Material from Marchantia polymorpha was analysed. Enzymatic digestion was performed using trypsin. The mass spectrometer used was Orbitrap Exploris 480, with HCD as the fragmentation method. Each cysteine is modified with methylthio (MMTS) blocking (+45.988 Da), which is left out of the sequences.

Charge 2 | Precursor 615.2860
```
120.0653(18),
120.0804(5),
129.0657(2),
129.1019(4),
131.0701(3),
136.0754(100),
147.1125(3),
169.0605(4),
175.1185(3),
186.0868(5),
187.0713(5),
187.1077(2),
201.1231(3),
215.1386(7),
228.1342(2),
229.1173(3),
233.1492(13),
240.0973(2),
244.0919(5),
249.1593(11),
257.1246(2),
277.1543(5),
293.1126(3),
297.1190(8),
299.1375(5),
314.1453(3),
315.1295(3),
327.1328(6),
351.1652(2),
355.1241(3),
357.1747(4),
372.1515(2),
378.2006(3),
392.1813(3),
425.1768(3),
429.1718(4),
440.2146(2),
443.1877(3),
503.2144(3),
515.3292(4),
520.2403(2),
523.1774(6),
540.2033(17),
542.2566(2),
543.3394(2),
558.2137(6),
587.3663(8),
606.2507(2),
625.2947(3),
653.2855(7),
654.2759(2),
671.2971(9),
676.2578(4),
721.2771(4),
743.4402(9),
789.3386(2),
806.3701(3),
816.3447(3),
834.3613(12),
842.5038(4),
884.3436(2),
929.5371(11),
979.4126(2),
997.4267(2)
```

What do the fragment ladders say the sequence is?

A neutral mass of 1228.557 Da follows from the precursor at m/z 615.2860 with charge 2+.

The b ladder begins at 1.007 (a proton) and is read from the N-terminus:
b(n) 187.0713: +186.0640 = tentatively W, or A + D, or E + G, order unknown
b(n) 315.1295: +128.0582 = Q
b(n) 443.1877: +128.0582 = Q
b(n) 558.2137: +115.0260 = D
b(n) 671.2971: +113.0834 = L/I
b(n) 834.3613: +163.0642 = Y
b(n) 997.4267: +163.0654 = Y
Last b ion to MH+ minus water: 214.13 = tentatively L/I + T, order unknown

That gives <gap 186.0640>QQDLYY<gap 214.13>; these steps do not settle the rest. Any L could be I.

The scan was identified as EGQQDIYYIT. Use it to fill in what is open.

186.0640 = EG (calculated 186.064)
214.13 = IT (calculated 214.132)
Its calculated mass is 1228.561 Da, and the precursor gives 1228.557.

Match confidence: secure
Assignments:
120.0653 y1
136.0754 immonium Y
169.0605 b2-H2O
186.0868 int GQ
187.0713 b2
201.1231 int DI-CO
215.1386 y2-H2O
229.1173 int DI
233.1492 y2
244.0919 int QD
249.1593 int IY-CO
257.1246 int QQ
277.1543 int IY
297.1190 b3-H2O
299.1375 int YY-CO
314.1453 int GQQ
315.1295 b3
327.1328 int YY
357.1747 int QDI
372.1515 int QQD
378.2006 y3-H2O
392.1813 int DIY
425.1768 b4-H2O
429.1718 int GQQD
440.2146 int IYY
443.1877 b4
520.2403 int QDIY
540.2033 b5-H2O
558.2137 b5
653.2855 b6-H2O
654.2759 b6-NH3
671.2971 b6
806.3701 a7
816.3447 b7-H2O
834.3613 b7
979.4126 b8-H2O
997.4267 b8